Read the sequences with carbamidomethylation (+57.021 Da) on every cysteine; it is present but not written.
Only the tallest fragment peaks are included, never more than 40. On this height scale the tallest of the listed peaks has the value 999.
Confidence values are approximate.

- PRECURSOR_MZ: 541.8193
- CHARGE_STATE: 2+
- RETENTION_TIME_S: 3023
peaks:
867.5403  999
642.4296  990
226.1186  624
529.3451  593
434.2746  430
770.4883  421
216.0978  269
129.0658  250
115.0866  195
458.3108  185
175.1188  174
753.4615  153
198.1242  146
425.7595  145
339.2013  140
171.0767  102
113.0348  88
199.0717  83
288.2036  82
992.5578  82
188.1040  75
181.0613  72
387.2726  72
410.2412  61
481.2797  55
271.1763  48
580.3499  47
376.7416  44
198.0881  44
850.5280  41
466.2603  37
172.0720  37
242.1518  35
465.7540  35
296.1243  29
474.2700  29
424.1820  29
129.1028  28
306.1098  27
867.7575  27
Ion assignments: y(8) (867.5403) | y(6) (642.4296) | int. PQ (226.1186) | y(5) (529.3451) | y(8) 2+ (434.2746) | y(7) (770.4883) | b(2) (216.0978) | y(4) (458.3108) | y(1) (175.1188) | y(7)-NH3 (753.4615) | int. PQ-CO (198.1242) | y(8)-NH3 2+ (425.7595) | int. PQL (339.2013) | b(2)-NH3 (199.0717) | y(2) (288.2036) | a(2) (188.1040) | y(3) (387.2726) | int. PQLA (410.2412) | int. PQLAA (481.2797) | y(2)-NH3 (271.1763) | b(2)-H2O (198.0881) | int. QL (242.1518) | b(3)-NH3 (296.1243) | b(4)-NH3 (424.1820)
Best hit: TNPQLAAVLR
P(correct): 0.99
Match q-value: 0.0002; Source protein: Glutathione hydrolase 6 (GGT6, Q6P531); Taxon: Homo sapiens; Neutral mass: 1081.624 Da; Specificity: one end was not made by the enzyme

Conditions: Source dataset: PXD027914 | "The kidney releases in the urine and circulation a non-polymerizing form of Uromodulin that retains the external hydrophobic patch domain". The origin of the sample is Homo sapiens. The proteins were cleaved with trypsin. The technique used to fragment the peptides was HCD.